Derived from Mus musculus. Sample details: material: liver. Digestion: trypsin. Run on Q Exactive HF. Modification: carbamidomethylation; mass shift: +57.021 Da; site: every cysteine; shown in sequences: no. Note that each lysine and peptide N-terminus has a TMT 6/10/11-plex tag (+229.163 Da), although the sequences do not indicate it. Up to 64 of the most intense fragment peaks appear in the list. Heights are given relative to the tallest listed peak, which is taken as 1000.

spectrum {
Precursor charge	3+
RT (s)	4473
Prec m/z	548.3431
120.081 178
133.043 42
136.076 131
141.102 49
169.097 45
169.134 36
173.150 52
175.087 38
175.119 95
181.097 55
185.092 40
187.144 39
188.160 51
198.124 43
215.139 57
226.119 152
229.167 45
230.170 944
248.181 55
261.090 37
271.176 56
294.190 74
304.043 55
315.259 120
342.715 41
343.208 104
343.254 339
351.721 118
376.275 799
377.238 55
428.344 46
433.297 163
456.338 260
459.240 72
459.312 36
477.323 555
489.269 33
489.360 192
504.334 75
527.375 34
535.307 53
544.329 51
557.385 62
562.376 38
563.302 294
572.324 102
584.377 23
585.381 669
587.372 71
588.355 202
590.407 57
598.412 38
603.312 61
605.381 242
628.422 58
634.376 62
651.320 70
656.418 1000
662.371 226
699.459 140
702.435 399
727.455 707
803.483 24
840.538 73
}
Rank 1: LLEAAITPQTK
Assignment confidence: 0.99
Mods: only the fixed ones
Elemental formula: C69[13C]8H133N15[15N]2O21
Calculated mass: 1642.0071 Da
Error: +0.2 ppm
Explained intensity: 73%
From protein: Cystathionine gamma-lyase (Cth, Q8VCN5)
Interpreted peaks:
| m/z | ion |
|---|---|
| 376.275 | y1+ |
| 477.323 | y2+ |
| 605.381 | y3+ |
| 702.435 | y4+ |
| 351.721 | y4++ |
| 803.483 | y5+ |
| 343.254 | b1+ |
| 456.338 | b2+ |
| 585.381 | b3+ |
| 656.418 | b4+ |
| 727.455 | b5+ |
| 840.538 | b6+ |
| 459.312 | y2-H2O+ |
| 587.372 | y3-H2O+ |
| 588.355 | y3-NH3+ |
| 294.190 | y3-H2O++ |
| 342.715 | y4-H2O++ |
| 343.208 | y4-NH3++ |
| 315.259 | a1+ |
| 428.344 | a2+ |
| 557.385 | a3+ |
| 628.422 | a4+ |
| 699.459 | a5+ |
| 187.144 | IT-CO internal |
| 198.124 | PQ-CO internal |
| 215.139 | IT internal |
| 226.119 | PQ internal |
| 230.170 | whole tag |